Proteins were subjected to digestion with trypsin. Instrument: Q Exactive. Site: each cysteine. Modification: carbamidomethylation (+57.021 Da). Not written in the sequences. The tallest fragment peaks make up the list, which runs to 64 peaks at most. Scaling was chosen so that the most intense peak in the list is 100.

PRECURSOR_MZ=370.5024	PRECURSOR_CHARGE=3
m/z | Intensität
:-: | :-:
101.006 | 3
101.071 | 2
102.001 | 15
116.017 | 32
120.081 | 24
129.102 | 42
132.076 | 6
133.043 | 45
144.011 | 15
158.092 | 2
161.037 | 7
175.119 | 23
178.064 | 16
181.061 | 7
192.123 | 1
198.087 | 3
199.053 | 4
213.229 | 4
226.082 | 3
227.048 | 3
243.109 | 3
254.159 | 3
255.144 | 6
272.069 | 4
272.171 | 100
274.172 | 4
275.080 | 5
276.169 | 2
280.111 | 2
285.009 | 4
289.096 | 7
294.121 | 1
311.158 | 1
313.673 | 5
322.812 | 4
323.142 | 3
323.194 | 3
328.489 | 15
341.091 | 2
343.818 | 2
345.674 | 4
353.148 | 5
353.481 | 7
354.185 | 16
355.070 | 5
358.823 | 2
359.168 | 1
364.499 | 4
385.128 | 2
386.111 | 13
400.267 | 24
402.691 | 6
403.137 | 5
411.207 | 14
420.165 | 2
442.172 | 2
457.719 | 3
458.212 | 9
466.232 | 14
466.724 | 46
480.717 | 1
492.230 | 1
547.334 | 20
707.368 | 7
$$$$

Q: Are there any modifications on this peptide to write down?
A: No.

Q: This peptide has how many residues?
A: Length: 8 residues.

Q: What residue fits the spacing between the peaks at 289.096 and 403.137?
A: The match is asparagine (N): gap 114.041, residue mass 114.043.

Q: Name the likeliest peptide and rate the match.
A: CQNCFKPR
Match confidence: 0.99

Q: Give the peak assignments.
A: y1 +R (175.119), y2 +P (272.171), y3 +K (400.267), y4 +F (547.334), y4^2 (274.172), y5 +C (707.368), y5^2 (354.185), y6^2 +N (411.207), b2 +CQ (289.096), b3 +N (403.137), y1-NH3 (158.092), y2-H2O (254.159), y2-NH3 (255.144), y3-NH3^2 (192.123), y5-NH3^2 (345.674), y6-NH3^2 (402.691), y7-NH3^2 (466.724), b2-NH3 (272.069), b3-H2O (385.128), b3-NH3 (386.111), a1 (133.043), precursor-H2O^3 (364.499), internal QN (243.109), internal NC (275.080), internal FK (276.169), imm. Q (101.071), imm. F (120.081)

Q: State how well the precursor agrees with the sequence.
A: Theory gives m/z 370.5041; the error is then -4.7 ppm.